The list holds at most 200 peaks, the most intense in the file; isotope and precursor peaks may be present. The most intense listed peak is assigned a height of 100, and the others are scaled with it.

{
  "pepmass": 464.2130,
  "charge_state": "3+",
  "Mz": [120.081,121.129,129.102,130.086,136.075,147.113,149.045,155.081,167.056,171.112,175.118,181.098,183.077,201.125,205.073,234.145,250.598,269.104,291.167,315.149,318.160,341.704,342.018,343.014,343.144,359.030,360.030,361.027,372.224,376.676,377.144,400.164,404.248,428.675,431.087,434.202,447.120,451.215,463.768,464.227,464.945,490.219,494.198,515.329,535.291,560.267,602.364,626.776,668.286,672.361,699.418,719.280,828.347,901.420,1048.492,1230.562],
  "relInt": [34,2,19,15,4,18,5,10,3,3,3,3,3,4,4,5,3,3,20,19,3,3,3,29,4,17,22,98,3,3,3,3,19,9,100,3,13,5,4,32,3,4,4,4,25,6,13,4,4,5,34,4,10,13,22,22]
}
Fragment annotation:
147.113	y1 +K
234.145	y2 +S
291.167	y3 +G
404.248	y4 +L
535.291	y5 +M
901.420	y8 +NDH
451.215	y8(2+)
1048.492	y9 +F
560.267	y10(2+) +A
343.144	b4
719.280	b7 +FND
428.675	b8(2+) +H
494.198	b9(2+) +M
129.102	y1-18
130.086	y1-17
315.149	a4
377.144	int FND
120.081	immonium F
Plausible peptides: {"GMT(-h2o)AFNDHMLGSK": "85%"}
Elemental formula: C59H91N17O18S2
Calculated mass: 1389.6169 Da
Error: +0.2 ppm
Explained intensity: 33%
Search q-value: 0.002
Observed mass: 1389.617 Da

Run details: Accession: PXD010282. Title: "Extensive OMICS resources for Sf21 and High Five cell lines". The study's record names Spodoptera frugiperda and Trichoplusia ni. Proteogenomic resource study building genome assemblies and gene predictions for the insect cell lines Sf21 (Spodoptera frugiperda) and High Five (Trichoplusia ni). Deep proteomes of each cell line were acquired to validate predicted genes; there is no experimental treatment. Sample conditions: strain: High Five; material: cells; extract: tryptic peptides, high pH reversed-phase prefractionated; method: MaxQuant Andromeda peak list, HCD FTMS. Protease for the digest: trypsin. Fragment m/z values are singly charged equivalents where a charge could be assigned, and as recorded otherwise.